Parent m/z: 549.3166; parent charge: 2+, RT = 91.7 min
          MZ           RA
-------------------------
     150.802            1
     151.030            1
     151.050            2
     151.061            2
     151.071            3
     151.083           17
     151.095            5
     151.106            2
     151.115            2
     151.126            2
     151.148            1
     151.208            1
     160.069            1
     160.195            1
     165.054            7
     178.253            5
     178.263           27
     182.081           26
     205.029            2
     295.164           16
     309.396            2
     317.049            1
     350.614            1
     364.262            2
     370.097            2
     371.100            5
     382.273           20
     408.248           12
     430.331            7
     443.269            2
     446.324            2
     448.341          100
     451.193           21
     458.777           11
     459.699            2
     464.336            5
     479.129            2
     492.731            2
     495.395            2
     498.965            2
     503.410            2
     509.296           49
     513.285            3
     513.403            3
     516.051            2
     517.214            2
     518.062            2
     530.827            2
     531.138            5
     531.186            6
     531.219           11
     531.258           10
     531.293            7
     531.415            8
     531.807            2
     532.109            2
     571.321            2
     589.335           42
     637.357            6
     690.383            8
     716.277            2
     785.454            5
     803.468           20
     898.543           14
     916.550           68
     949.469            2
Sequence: VFTLQTLLY (confidence 85%); alternatively LSQFLTLIY (confidence 10%)
Elemental formula: C54H84N10O14
Intensity explained: 44%
From protein: Zinc finger protein 532 (ZNF532, Q9HCE3)
Position in protein: 913-921
Protein's organism: Homo sapiens
Measured neutral mass: 1096.619 Da
Annotated peaks (first sequence): 182.08 is y1, 295.16 is y2, 408.25 is y3, 509.30 is y4, 637.36 is y5, 589.34 is b5, 690.38 is b6, 803.47 is b7, 916.55 is b8, 443.27 is b4-H2O, 571.32 is b5-H2O, 785.45 is b7-H2O, 898.54 is b8-H2O

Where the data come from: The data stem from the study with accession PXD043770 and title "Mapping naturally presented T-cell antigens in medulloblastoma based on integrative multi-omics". Derived from Homo sapiens. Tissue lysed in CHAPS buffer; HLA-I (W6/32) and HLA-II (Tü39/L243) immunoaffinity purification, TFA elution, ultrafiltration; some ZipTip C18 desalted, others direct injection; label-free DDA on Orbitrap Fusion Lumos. Conditions of this sample: material: brain tumor tissue; clinical group: medulloblastoma; extract: HLA class I immunoprecipitation (W6/32). Sample preparation did not include digestion with a protease. Data were collected with CID fragmentation on Orbitrap Fusion Lumos.